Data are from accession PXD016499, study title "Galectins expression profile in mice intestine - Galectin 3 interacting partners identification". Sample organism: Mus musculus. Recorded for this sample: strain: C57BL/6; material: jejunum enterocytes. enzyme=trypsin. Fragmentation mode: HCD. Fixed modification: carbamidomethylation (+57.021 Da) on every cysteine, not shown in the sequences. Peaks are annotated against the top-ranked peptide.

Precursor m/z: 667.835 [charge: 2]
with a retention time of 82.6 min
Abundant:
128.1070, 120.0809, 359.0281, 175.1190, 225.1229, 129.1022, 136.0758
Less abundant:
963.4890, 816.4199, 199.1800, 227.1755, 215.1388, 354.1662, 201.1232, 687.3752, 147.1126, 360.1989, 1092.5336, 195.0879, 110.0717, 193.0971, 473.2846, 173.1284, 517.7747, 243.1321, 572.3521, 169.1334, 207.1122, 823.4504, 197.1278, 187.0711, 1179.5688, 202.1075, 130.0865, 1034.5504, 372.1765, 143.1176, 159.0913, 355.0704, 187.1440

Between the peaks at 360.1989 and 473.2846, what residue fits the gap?
That is a gap of 113.0857, so it matches leucine or isoleucine (L/I) (residue mass 113.0841).

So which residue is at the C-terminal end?
R, that is, arginine.

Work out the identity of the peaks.
175.1190 [y1] | 360.1989 [y3] | 473.2846 [y4] | 572.3521 [y5] | 687.3752 [y6] | 816.4199 [y7] | 963.4890 [y8] | 1092.5336 [y9] | 1179.5688 [y10] | 243.1321 [b2] | 372.1765 [b3] | 225.1229 [b2-18] | 354.1662 [b3-18] | 128.1070 [a1] | 215.1388 [a2] | 120.0809 [imm F]

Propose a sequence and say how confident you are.
* (ac)-ISEFEDVIGQR | 0.85

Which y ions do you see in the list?
y1, y3, y4, y5, y6, y7, y8, y9 and y10.

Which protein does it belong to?
Meprin A subunit beta (Mep1b, Q61847), residues 229 to 239.